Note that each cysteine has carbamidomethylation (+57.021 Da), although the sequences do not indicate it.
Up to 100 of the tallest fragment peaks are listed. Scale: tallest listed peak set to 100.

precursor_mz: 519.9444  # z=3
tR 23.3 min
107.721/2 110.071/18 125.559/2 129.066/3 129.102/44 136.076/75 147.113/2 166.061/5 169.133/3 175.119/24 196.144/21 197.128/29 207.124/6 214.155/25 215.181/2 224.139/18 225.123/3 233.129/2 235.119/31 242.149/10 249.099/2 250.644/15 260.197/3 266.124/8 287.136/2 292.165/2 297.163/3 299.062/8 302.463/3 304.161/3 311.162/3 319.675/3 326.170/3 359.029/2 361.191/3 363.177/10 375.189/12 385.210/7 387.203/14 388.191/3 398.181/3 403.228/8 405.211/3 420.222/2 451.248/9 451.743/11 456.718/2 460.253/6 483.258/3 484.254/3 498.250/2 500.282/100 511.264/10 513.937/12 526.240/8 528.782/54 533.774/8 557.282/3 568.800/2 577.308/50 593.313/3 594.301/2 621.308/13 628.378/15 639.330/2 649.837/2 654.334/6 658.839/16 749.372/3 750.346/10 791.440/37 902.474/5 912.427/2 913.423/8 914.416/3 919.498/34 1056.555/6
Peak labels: {"y1": 175.119, "y2": 304.161, "y3": 403.228, "y4": 500.282, "y4(2+)": 250.644, "y5": 628.378, "y6": 791.440, "y7": 919.498, "y7(2+)": 460.253, "y8": 1056.555, "y8(2+)": 528.782, "y9(2+)": 577.308, "y9(3+)": 385.210, "y10(2+)": 658.839, "b2": 242.149, "b3": 405.211, "b5": 639.330, "y2-NH3": 287.136, "y4-NH3": 483.258, "y7-NH3": 902.474, "y7-H2O(2+)": 451.248, "y7-NH3(2+)": 451.743, "y9-NH3(2+)": 568.800, "y10-H2O(2+)": 649.837, "b2-H2O": 224.139, "b2-NH3": 225.123, "b3-H2O": 387.203, "b3-NH3": 388.191, "b4-H2O": 484.254, "b5-H2O": 621.308, "b5-H2O(2+)": 311.162, "b6-H2O": 749.372, "b6-H2O(2+)": 375.189, "b7-H2O": 912.427, "b7-NH3": 913.423, "b7-H2O(2+)": 456.718, "a2": 214.155, "precursor-H2O(3+)": 513.937, "int. PV-CO": 169.133, "int. PV": 197.128, "int. PH-CO": 207.124, "int. PH": 235.119, "int. HQ": 266.124, "int. YK": 292.165, "int. PVE": 326.170, "int. PHQ": 363.177, "int. YPH": 398.181, "int. QYK": 420.222, "int. LYPH": 511.264, "int. YPHQ": 526.240, "int. HQYK": 557.282, "int. PHQYK": 654.334, "immonium H": 110.071, "immonium Y": 136.076}
Peptide candidates:
1) QLYPHQYKPVER (confidence 0.99)
Elemental formula: C72H108N20O19
Monoisotopic mass: 1556.8100 Da
Backbone bonds with an ion: 10 of 11
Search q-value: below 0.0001
From protein: Myofilin (100120906, A0A7M7H4W4)
Residues: 101-112
Species: Nasonia vitripennis

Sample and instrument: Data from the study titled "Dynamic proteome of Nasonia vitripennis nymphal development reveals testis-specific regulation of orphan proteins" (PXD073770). Organism of origin: Nasonia vitripennis. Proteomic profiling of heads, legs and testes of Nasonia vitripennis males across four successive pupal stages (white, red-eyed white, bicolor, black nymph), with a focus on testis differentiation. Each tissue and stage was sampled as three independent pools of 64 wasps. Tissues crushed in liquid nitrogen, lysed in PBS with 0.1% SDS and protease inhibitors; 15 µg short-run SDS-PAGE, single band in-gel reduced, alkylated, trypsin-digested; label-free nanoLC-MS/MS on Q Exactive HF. The proteins were cleaved with trypsin. Measured on Q Exactive HF.